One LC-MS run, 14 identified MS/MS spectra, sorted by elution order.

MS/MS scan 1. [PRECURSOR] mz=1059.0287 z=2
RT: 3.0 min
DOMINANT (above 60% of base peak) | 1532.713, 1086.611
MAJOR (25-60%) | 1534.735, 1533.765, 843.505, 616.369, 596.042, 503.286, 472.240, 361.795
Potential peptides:
  VDLSGIESDDGWVQLGDALK [0.90]
Annotated peaks: b5 (472.240) | y5 (503.286) | y6 (616.369) | y8 (843.505) | y10 (1086.611) | y14 (1532.713)

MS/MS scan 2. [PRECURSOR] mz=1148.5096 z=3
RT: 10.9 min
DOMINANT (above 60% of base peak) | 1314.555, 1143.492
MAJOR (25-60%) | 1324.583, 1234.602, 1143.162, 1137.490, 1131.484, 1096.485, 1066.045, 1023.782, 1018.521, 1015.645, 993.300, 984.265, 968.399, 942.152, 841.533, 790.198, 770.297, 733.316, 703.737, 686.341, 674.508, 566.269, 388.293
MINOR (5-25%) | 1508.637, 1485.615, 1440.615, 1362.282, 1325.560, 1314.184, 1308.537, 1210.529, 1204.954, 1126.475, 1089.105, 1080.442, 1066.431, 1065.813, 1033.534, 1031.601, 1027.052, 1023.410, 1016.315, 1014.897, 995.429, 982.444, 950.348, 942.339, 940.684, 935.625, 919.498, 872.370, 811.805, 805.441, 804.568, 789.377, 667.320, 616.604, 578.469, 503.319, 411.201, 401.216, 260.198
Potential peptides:
  GGGSGIHTNSNNNNNSNNNNNNSNNNSNTDKIK [0.90]
Annotated peaks: y2 (260.198) | y3 (388.293) | b6-H2O (411.201) | y4 (503.319) | b7 (566.269) | b8 (667.320) | y7 (805.441) | y8 (919.498) | b11 (982.444) | y9 (1033.534) | b12 (1096.485) | b13 (1210.529) | y11 (1234.602) | b14 (1324.583) | b16-NH3 (1508.637)

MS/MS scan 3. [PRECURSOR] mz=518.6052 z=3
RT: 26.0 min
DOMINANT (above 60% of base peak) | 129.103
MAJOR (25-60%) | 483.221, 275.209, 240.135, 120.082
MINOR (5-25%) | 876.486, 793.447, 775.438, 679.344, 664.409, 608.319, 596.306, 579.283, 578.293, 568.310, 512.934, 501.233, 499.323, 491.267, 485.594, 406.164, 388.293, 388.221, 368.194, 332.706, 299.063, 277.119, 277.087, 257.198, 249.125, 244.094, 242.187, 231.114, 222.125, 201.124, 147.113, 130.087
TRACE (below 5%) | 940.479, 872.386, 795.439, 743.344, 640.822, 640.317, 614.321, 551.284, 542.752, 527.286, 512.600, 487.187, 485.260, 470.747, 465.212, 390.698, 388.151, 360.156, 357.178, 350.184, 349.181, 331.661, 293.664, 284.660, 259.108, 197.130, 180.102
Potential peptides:
  EKQDLM[Oxidation]EFEIKK [0.99]
Annotated peaks: F immonium (120.082) | y1-H2O (129.103) | y1-NH3 (130.087) | y1 (147.113) | b2-H2O (240.135) | internal-IK (242.187) | internal-QD (244.094) | internal-EF-CO (249.125) | y2-H2O (257.198) | internal-EF-H2O (259.108) | y2 (275.209) | internal-M[Oxidation]E (277.087) | internal-EF (277.119) | y5++ (332.706) | internal-QDL (357.178) | b3-H2O (368.194) | internal-EFE-H2O (388.151) | y6-H2O++ (388.221) | y3 (388.293) | internal-EFE (406.164) | y7++ (470.747) | b4-H2O (483.221) | y4-H2O (499.323) | b4 (501.233) | p-H2O+++ (512.600) | p-H2O+++ iso1 (512.934) | y8++ (527.286) | b5-H2O (596.306) | b5 (614.321) | y10-NH3++ (640.317) | y10-NH3++ iso1 (640.822) | y5 (664.409) | b6-H2O (743.344) | y6-H2O (775.438) | y6 (793.447) | b7-H2O (872.386) | y7-CH4SO (876.486) | y7 (940.479)

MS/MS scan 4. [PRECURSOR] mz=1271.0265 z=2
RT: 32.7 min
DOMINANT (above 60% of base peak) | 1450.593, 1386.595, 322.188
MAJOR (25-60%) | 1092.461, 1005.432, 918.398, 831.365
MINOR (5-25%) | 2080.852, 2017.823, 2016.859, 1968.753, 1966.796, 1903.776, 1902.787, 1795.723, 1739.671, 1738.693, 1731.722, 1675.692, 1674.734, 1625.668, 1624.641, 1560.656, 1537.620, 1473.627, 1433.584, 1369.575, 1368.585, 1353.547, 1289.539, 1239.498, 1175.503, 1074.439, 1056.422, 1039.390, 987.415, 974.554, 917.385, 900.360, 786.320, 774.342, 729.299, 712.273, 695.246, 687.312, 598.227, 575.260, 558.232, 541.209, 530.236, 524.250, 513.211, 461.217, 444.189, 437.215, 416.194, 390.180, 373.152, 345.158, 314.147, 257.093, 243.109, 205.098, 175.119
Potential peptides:
  FGANANGNGNSSPNM[Oxidation]SSSGSYSDFR [0.99]
Annotated peaks: y1 (175.119) | b2 (205.098) | internal-GAN (243.109) | internal-GANA (314.147) | y2 (322.188) | b4-NH3 (373.152) | b4 (390.180) | y3 (437.215) | b5-NH3 (444.189) | b5 (461.217) | y4 (524.250) | b6-NH3 (558.232) | b6 (575.260) | y5 (687.312) | b8-NH3 (729.299) | y6 (774.342) | b9-NH3 (786.320) | y7 (831.365) | b10-NH3 (900.360) | b10 (917.385) | y8 (918.398) | y9-H2O (987.415) | y9 (1005.432) | b12-NH3 (1074.439) | y10 (1092.461) | y11-CH4SO (1175.503) | y11 (1239.498) | y12-CH4SO (1289.539) | y12 (1353.547) | y13-CH4SO (1386.595) | y13-NH3 (1433.584) | y13 (1450.593) | y14-CH4SO (1473.627) | y14 (1537.620) | y15-CH4SO (1560.656) | y15 (1624.641) | y17-CH4SO (1731.722) | y16 (1738.693) | y17 (1795.723) | y19-CH4SO (1902.787) | y19-CH4SO iso1 (1903.776) | y19 (1966.796) | b21 (2017.823) | y20 (2080.852)

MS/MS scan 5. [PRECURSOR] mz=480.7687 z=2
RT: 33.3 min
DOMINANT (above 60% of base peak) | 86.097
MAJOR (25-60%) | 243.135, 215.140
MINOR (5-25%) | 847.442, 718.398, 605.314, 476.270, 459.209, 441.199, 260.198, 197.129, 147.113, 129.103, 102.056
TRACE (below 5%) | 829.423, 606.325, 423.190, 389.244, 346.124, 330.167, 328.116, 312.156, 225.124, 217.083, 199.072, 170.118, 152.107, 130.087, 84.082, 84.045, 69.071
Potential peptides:
  LEIESEIK [0.99]
Annotated peaks: E-H2O immonium (84.045) | K-NH3 immonium (84.082) | L/I immonium (86.097) | E immonium (102.056) | y1-H2O (129.103) | y1-NH3 (130.087) | y1 (147.113) | internal-ES-H2O (199.072) | a2 (215.140) | internal-ES (217.083) | b2-H2O (225.124) | b2 (243.135) | y2 (260.198) | internal-IES-H2O (312.156) | internal-ESE-H2O (328.116) | internal-IES (330.167) | internal-ESE (346.124) | y3 (389.244) | internal-EIES (459.209) | y4 (476.270) | y5 (605.314) | y6 (718.398) | y7-H2O (829.423) | y7 (847.442)

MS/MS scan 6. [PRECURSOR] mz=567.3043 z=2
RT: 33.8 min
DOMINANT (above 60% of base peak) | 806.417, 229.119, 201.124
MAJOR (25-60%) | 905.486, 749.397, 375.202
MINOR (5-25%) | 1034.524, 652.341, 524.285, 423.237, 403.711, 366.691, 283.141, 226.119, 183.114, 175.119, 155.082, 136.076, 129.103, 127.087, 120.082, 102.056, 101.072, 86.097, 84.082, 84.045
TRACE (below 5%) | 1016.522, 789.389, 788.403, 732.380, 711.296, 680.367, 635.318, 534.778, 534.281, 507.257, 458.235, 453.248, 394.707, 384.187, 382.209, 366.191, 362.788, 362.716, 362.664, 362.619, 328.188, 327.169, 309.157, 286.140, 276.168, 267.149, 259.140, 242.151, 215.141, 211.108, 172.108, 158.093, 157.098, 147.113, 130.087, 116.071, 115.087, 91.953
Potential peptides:
  VEVGPQTFTR [0.99]
Annotated peaks: E-H2O immonium (84.045) | Q immonium (101.072) | E immonium (102.056) | F immonium (120.082) | internal-GP-CO (127.087) | internal-VG-CO (129.103) | internal-GP (155.082) | internal-VG (157.098) | y1-NH3 (158.093) | y1 (175.119) | a2 (201.124) | b2-H2O (211.108) | internal-PQ (226.119) | b2 (229.119) | y2-NH3 (259.140) | y2 (276.168) | internal-GPQ (283.141) | internal-EVG (286.140) | internal-PQT-H2O (309.157) | internal-PQT (327.169) | b3 (328.188) | y6-NH3++ (366.691) | y6++ (375.202) | internal-VGPQ (382.209) | internal-GPQT (384.187) | y7-H2O++ (394.707) | y7++ (403.711) | y3 (423.237) | y8++ (453.248) | y4-NH3 (507.257) | y4 (524.285) | y5-NH3 (635.318) | y5 (652.341) | y6 (749.397) | y7-H2O (788.403) | y7-NH3 (789.389) | y7 (806.417) | y8 (905.486) | y9-H2O (1016.522) | y9 (1034.524)

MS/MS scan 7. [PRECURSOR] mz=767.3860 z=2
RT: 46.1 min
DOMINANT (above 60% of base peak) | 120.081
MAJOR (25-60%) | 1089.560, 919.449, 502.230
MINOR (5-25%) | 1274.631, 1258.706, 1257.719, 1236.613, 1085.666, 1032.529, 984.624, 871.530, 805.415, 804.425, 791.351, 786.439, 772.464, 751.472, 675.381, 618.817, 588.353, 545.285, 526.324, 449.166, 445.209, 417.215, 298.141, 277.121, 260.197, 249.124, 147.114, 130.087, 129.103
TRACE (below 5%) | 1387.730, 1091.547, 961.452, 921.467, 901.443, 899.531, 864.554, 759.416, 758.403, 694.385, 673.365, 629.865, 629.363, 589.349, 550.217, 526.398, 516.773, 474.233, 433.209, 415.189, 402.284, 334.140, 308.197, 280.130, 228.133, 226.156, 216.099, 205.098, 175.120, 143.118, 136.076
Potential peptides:
  [Gln->pyro-Glu]-QSVFGLDESGEVRK [0.99]
Annotated peaks: F immonium (120.081) | y1-H2O (129.103) | y1-NH3 (130.087) | y1 (147.114) | internal-FG (205.098) | b3-H2O (280.130) | b3 (298.141) | y3 (402.284) | a4 (417.215) | internal-FGLD (433.209) | b4 (445.209) | a5 (474.233) | b5 (502.230) | y9++ (516.773) | y10++ (545.285) | y5 (588.353) | y11++ (618.817) | y6 (675.381) | y7 (804.425) | y8-H2O (901.443) | y8 (919.449) | y9 (1032.529) | y10 (1089.560) | y11 (1236.613)
Likely co-fragmented peptide: FEGDTLVNRIELK [z=2] - y2 (260.197) | b2 (277.121) | b3 (334.140) | b4 (449.166) | b5 (550.217) | y8 (984.624) | y9 (1085.666) | y11 (1257.719) | b12 (1387.730)

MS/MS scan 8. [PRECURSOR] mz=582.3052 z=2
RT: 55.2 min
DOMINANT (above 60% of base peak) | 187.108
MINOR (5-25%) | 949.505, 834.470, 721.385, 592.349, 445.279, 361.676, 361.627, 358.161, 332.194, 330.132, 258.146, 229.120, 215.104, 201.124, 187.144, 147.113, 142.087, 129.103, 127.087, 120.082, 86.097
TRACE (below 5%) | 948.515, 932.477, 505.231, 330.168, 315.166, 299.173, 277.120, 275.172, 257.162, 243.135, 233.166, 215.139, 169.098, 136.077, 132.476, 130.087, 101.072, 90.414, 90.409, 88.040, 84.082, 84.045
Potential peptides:
  DVDLEFLGQK [0.99]
Annotated peaks: E-H2O immonium (84.045) | K-NH3 immonium (84.082) | L/I immonium (86.097) | a1 (88.040) | Q immonium (101.072) | F immonium (120.082) | y1-H2O (129.103) | y1-NH3 (130.087) | y1 (147.113) | a2 (187.108) | internal-DL-CO (201.124) | b2 (215.104) | internal-LE-CO (215.139) | internal-DL (229.120) | internal-LE (243.135) | y2-H2O (257.162) | y2-NH3 (258.146) | y2 (275.172) | internal-EF (277.120) | internal-LGQ (299.173) | y3-NH3 (315.166) | b3 (330.132) | y3 (332.194) | internal-DLE (358.161) | y4 (445.279) | internal-DLEF (505.231) | y5 (592.349) | y6 (721.385) | y7 (834.470) | y8-NH3 (932.477) | y8 (949.505)

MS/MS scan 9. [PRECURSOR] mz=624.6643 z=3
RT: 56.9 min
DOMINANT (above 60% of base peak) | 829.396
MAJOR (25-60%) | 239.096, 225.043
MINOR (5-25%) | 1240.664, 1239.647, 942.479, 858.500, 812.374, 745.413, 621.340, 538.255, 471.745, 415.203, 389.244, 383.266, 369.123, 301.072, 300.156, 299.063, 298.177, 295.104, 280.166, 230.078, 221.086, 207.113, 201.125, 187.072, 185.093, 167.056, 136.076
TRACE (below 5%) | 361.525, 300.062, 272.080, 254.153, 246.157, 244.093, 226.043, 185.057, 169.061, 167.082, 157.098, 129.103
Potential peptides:
  EGLVSFPSIIPGHYEAR [0.90]
Annotated peaks: Y immonium (136.076) | b2-H2O (169.061) | b2 (187.072) | y2 (246.157) | internal-PSI-H2O (280.166) | internal-PSI (298.177) | b3 (300.156) | y7++ (415.203) | y8++ (471.745) | y7-NH3 (812.374) | y7 (829.396) | y8 (942.479) | y11 (1239.647)

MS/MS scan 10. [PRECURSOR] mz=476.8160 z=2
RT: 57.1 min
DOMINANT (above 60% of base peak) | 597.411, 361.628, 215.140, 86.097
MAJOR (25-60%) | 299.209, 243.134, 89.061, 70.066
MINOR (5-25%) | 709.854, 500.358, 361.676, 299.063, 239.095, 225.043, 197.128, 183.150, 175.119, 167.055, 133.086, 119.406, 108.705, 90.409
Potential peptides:
  ELLPLLVR [0.98]
Annotated peaks: P immonium (70.066) | L/I immonium (86.097) | y1 (175.119) | a2 (215.140) | b2 (243.134) | y5++ (299.209) | y4 (500.358) | y5 (597.411)

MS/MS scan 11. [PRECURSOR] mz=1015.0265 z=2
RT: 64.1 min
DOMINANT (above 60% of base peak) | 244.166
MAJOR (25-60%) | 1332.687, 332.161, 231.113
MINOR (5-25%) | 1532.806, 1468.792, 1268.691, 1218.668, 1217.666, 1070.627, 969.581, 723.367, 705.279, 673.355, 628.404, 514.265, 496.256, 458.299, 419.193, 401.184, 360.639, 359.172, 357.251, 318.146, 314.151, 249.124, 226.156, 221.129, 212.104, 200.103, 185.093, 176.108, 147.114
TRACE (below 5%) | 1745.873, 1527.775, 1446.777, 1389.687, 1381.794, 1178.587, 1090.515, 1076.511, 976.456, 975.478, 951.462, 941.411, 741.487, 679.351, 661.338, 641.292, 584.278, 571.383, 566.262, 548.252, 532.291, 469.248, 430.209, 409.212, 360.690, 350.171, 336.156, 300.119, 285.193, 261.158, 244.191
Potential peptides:
  FTTFSIDM[Oxidation]TGGNIGITIPK [0.99]
Annotated peaks: y1 (147.114) | a2 (221.129) | y2-H2O (226.156) | b2-H2O (231.113) | y2 (244.166) | b2 (249.124) | internal-TFS-H2O (318.146) | b3-H2O (332.161) | internal-TFS (336.156) | b3 (350.171) | y3 (357.251) | y4 (458.299) | b5-H2O (566.262) | y5 (571.383) | b5 (584.278) | y6 (628.404) | b6-H2O (679.351) | y7 (741.487) | b8-H2O (941.411) | y10 (969.581) | y11 (1070.627) | y12 (1217.666) | y12 iso1 (1218.668) | y13-CH4SO (1268.691) | y13 (1332.687) | y15 (1532.806)

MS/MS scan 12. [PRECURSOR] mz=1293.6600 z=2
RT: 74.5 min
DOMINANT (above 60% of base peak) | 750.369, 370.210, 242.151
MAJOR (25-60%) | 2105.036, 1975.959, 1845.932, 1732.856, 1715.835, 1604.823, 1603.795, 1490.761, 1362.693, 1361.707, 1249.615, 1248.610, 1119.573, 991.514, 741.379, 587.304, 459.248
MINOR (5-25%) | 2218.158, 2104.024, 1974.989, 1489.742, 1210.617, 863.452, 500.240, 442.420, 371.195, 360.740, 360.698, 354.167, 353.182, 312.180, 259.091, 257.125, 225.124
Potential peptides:
  IQQIEELENQLEQQLYQFHR [0.99]
Annotated peaks: b2-NH3 (225.124) | b2 (242.151) | internal-QQ (257.125) | internal-EE (259.091) | y2 (312.180) | b3-NH3 (353.182) | b3 (370.210) | internal-QIE (371.195) | y3 (459.248) | internal-QIEE (500.240) | y4 (587.304) | b6 (741.379) | y5 (750.369) | y6 (863.452) | y7 (991.514) | y8 (1119.573) | y9 (1248.610) | y9 iso1 (1249.615) | y10 (1361.707) | y11 (1489.742) | y12 (1603.795) | y13-NH3 (1715.835) | y13 (1732.856) | y14 (1845.932) | y15 (1974.989) | y16 (2104.024)

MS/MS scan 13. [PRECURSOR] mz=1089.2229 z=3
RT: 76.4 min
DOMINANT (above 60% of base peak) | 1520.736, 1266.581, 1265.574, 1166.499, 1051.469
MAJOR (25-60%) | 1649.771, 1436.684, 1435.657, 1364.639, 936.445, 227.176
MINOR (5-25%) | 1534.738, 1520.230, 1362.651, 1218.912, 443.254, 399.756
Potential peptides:
  IITDVNEINESLFKDVAVVDDEENEFIR [0.90]
Annotated peaks: b2 (227.176) | b4 (443.254) | y7 (936.445) | y8 (1051.469) | y9 (1166.499) | y10 (1265.574) | y10 iso1 (1266.581) | y23++ (1362.651) | y11 (1364.639) | y12 (1435.657) | y26++ (1520.230) | y26++ iso1 (1520.736) | y13 (1534.738) | y14 (1649.771)

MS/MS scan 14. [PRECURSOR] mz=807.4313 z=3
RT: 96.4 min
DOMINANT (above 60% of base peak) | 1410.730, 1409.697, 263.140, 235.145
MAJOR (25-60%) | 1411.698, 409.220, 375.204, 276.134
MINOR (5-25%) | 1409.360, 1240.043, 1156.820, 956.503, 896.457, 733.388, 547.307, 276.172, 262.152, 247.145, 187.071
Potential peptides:
  VYVFQVFKPSDLTYWTEGLK [0.90]
Annotated peaks: internal-EG (187.071) | a2 (235.145) | internal-VF (247.145) | b2 (263.140) | internal-FQ (276.134) | internal-FK (276.172) | internal-VFQ (375.204) | y5 (547.307) | y6 (733.388) | y7 (896.457) | y16++ (956.503) | y12 (1409.697)

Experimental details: The sample analysed here came from Dictyostelium discoideum. Digest: trypsin. Acquisition details: instrument Q Exactive, fragmentation HCD.